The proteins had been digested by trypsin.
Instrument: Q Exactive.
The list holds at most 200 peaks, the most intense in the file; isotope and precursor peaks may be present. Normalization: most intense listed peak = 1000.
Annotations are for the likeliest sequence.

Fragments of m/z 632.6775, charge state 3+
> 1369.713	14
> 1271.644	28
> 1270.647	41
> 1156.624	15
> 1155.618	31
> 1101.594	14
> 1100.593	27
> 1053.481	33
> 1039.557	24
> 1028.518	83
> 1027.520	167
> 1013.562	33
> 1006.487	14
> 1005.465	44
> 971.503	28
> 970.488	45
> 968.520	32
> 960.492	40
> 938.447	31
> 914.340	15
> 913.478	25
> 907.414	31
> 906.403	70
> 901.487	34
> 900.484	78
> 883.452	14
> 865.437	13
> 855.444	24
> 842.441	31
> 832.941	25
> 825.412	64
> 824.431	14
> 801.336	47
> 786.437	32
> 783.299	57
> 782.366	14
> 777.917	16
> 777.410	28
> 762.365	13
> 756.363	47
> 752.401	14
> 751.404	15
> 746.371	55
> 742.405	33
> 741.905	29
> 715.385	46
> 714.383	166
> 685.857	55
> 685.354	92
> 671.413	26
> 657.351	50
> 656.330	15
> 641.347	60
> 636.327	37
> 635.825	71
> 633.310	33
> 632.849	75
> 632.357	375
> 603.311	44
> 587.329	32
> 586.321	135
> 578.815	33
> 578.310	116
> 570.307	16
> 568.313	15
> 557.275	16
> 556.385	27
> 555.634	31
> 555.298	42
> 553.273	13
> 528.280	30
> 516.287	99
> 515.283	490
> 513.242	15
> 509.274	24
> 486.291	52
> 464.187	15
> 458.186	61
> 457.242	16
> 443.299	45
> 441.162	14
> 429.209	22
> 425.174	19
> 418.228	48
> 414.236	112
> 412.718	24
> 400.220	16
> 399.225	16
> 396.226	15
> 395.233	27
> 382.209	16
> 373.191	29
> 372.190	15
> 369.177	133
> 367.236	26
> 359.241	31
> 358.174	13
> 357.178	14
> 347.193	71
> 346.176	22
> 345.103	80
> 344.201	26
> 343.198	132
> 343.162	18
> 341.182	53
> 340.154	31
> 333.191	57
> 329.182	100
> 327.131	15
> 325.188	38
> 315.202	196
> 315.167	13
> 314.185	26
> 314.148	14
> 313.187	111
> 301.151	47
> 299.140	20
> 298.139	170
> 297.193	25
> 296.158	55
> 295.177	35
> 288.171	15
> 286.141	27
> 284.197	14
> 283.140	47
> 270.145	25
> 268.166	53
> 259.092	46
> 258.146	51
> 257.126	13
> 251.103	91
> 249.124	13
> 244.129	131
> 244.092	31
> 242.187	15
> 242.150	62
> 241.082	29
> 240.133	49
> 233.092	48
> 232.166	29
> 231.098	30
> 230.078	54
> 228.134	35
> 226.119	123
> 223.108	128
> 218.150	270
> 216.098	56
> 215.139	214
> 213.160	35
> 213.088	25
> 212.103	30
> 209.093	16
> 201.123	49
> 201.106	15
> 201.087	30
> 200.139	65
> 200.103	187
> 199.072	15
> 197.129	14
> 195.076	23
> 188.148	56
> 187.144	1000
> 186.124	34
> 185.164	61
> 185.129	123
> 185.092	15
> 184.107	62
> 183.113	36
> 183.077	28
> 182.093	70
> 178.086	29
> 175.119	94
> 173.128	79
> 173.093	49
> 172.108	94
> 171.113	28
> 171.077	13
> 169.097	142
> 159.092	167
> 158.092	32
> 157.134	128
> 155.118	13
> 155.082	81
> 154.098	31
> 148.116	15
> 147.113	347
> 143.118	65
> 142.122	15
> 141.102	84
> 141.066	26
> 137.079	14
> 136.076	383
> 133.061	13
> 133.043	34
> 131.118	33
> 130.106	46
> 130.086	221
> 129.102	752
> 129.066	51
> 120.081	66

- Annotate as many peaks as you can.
  y1 (147.113); y2 (218.150); y3 (347.193); y4 (418.228); y5 (515.283); y5 2+ (258.146); y6 (586.321); y7 (657.351); y7 2+ (329.182); y8 (714.383); y9 (842.441); y10 (913.478); y10 2+ (457.242); y11 (970.488); y12 (1027.520); y13 (1155.618); y13 2+ (578.310); y14 (1270.647); y14 2+ (635.825); y15 (1369.713); y15 2+ (685.354); y16 2+ (741.905); y17 2+ (777.410); b2 (215.139); b3 (343.198); b4 (414.236); y1-H2O (129.102); y1-NH3 (130.086); y2-H2O (200.139); y2-NH3 (201.123); y4-H2O (400.220); y6-H2O (568.313); y9-H2O (824.431); y9-NH3 (825.412); y9-H2O 2+ (412.718); y18-NH3 2+ (832.941); b2-H2O (197.129); b3-H2O (325.188); b4-H2O (396.226); a2 (187.144); a3 (315.202); GA internal (129.066); AP-CO internal (141.102); AI-CO internal (157.134); AP internal (169.097); QA-CO internal (172.108); AE-CO internal (173.093); AE-H2O internal (183.077); AI internal (185.129); IV-CO internal (185.164); KG internal (186.124); QA internal (200.103); AE internal (201.087); IV internal (213.160); AAP internal (240.133); LQ internal (242.150); DK internal (244.129); GAQ internal (257.126); AIV internal (284.197); PAE internal (298.139); DKG internal (301.151); LQA internal (313.187); GGAQ internal (314.148); KGGA internal (314.185); DKGG internal (358.174); APAE internal (369.177); AIVD internal (399.225); y1-H2O iso1 (130.106); y1 iso1 (148.116); a2 iso1 (188.148); QA internal iso1 (201.106); PAE internal iso1 (299.140); b3 iso1 (344.201); y5 iso1 (516.287); y13 2+ iso1 (578.815); y6 iso1 (587.329); y14 2+ iso1 (636.327); y15 2+ iso1 (685.857); y8 iso1 (715.385); y16 2+ iso1 (742.405); y17 2+ iso1 (777.917); y12 iso1 (1028.518); y13 iso1 (1156.624); y14 iso1 (1271.644)

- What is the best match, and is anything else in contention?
  TLQAIVDKGGAQGAAPAEAK
Confidence in the match: 0.99

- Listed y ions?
  y1, y2, y3, y4, y5, y6, y7, y8, y9, y10, y11, y12, y13, y14, y15, y16 and y17.

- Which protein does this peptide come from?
  Large ribosomal subunit protein uL10 (rplJ, Q73JJ5), residues 157 to 176.